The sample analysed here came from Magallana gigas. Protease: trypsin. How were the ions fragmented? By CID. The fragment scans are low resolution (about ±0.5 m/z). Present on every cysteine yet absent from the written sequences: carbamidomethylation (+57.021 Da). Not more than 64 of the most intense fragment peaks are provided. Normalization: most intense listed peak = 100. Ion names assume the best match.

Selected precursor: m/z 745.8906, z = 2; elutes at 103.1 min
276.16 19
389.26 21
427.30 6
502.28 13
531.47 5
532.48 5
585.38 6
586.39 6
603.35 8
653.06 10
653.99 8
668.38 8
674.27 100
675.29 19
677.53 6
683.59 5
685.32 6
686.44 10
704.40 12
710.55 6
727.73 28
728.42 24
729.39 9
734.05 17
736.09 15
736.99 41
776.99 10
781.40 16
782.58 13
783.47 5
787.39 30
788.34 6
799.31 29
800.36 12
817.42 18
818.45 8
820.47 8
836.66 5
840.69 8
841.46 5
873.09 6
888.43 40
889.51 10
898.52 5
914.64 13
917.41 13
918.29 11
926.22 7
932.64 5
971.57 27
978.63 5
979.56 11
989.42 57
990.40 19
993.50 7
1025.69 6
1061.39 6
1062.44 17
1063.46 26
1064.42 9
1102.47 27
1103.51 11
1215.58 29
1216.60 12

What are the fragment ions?
y6 674.27, y7 787.39, y8 888.43, y9 989.42, y10 1102.47, b3 389.26, b4 502.28, b5 603.35, b6 704.40, b7 817.42, b8 914.64, b5-H2O 585.38, b5-NH3 586.39, b6-H2O 686.44, y2 or b2 276.16, y11 or b11 1215.58, p-H2O^2 736.99, y6 M+1 675.29, y7 M+1 788.34, b7 M+1 818.45, y8 M+1 889.51, y9 M+1 990.40, y10 M+1 1103.51

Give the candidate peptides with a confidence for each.
FQLLTTIPDEGEK 0.99

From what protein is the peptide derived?
Copper acquisition factor BIM1-like domain-containing protein (A0A8W8MXZ2), residues 101 to 113 (shared; other genes: 1).

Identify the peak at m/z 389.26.
The identity of the m/z 389.26 peak is b3: the first 3 residues (FQL), charge 1+.

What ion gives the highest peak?
The ion at m/z 674.27 is y6, corresponding to the last 6 residues (PDEGEK), charge 1+.

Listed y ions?
y6, y7, y8, y9 and y10.